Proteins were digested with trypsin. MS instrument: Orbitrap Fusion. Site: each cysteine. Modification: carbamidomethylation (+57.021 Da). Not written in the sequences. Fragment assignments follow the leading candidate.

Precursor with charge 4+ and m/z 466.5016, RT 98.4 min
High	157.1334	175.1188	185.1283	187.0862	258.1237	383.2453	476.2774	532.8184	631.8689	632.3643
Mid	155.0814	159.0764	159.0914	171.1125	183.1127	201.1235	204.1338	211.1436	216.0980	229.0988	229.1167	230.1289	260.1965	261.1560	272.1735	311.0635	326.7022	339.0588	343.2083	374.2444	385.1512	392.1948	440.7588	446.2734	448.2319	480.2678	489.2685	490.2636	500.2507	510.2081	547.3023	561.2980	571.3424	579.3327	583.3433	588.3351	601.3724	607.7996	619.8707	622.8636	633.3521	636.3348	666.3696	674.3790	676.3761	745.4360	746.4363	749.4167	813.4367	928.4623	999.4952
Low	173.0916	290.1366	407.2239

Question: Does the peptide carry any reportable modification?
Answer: No modifications to list.

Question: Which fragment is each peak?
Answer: 159.0914 imm W | 175.1188 y1 | 230.1289 a2 | 258.1237 b2 | 326.7022 y5++ | 343.2083 a3 | 383.2453 y6++ | 440.7588 y7++ | 476.2774 y8++ | 532.8184 y9++ | 583.3433 y10++ | 622.8636 y11-H2O++ | 631.8689 y11++

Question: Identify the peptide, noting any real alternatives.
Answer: AWIDDPTLADLHALRR
Certainty: high

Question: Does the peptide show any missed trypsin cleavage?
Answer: 1 in total, after R15.